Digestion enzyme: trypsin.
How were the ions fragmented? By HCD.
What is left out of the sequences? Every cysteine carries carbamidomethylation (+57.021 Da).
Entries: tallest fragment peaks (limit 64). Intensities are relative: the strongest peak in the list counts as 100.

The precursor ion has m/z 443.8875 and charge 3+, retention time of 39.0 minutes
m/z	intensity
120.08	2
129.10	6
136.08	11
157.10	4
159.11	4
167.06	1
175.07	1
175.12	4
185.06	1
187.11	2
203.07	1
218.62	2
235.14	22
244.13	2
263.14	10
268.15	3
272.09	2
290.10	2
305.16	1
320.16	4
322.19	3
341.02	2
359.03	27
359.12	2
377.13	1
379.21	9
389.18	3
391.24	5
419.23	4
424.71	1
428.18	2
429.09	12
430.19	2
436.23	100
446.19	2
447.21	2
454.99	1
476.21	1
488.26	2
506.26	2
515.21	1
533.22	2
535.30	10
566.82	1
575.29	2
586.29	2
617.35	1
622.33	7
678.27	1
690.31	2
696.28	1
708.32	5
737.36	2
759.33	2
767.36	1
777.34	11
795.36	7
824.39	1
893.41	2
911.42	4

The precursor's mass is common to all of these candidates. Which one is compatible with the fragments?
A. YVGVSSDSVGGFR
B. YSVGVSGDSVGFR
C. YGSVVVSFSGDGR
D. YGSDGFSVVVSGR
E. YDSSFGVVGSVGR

Answer: A
Totals of matched b and y ions: 17 for A, 6 for B, 3 for C, 1 for D and 1 for E.

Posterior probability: 99%
Fragment annotation:
imm. F: 120.08
int(VG-CO): 129.10
imm. Y: 136.08
int(VG): 157.10
int(VS-CO): 159.11
int(SS): 175.07
y1: 175.12
int(SD-H2O): 185.06
int(VS): 187.11
int(SD): 203.07
y4++: 218.62
a2: 235.14
int(GVS): 244.13
b2: 263.14
y5++: 268.15
int(SSD-H2O): 272.09
int(SSD): 290.10
y2-NH3: 305.16
b3: 320.16
y2: 322.19
int(SSDS): 377.13
y3: 379.21
a4: 391.24
b4: 419.23
y4: 436.23
y9-H2O++: 447.21
b5-H2O: 488.26
b5: 506.26
y5: 535.30
b6-H2O: 575.29
y6: 622.33
b7-H2O: 690.31
b7: 708.32
y7: 737.36
a8: 767.36
b8-H2O: 777.34
b8: 795.36
y8: 824.39
y9-H2O: 893.41
y9: 911.42